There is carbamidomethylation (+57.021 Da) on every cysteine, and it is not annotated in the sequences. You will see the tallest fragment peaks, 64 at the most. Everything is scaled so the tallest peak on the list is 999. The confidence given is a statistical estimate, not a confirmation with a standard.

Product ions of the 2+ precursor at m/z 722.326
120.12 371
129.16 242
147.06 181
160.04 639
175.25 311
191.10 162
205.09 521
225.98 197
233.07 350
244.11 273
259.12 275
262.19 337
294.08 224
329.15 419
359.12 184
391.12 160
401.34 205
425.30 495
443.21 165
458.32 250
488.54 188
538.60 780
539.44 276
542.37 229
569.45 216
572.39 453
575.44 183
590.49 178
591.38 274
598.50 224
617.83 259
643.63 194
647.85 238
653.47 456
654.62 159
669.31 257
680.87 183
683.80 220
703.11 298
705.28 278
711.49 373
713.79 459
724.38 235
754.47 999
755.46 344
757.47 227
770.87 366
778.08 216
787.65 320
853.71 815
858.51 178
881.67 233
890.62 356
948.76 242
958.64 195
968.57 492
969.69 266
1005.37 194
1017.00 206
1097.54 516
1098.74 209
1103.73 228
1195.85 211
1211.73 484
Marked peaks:
754.47: y6
853.71: y7
538.60: y4
205.09: a2
1097.54: y9
425.30: y3
968.57: y8
1211.73: y10
713.79: p-H2O++
653.47: y5
329.15: b3-H2O
233.07: b2
755.46: y6 isotope
262.19: y2
175.25: y1
539.44: y4 isotope
591.38: b5
969.69: y8 isotope
458.32: b4-H2O
654.62: y5 isotope
Top candidate: MTNEDVTDLYSR (prob. 99%)
Calculated monoisotopic mass: 1442.6348 Da
Bonds covered: 10 of 11
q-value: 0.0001
Residues the ladder does not order: M1-T2

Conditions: Organism: Methylorubrum extorquens PA1. Experimental condition: strain: PA1; material: bacterial cells. Digestion: trypsin. MS2 spectra: HCD, acquired on Orbitrap Fusion. Fragment m/z values are accurate only to about 0.5.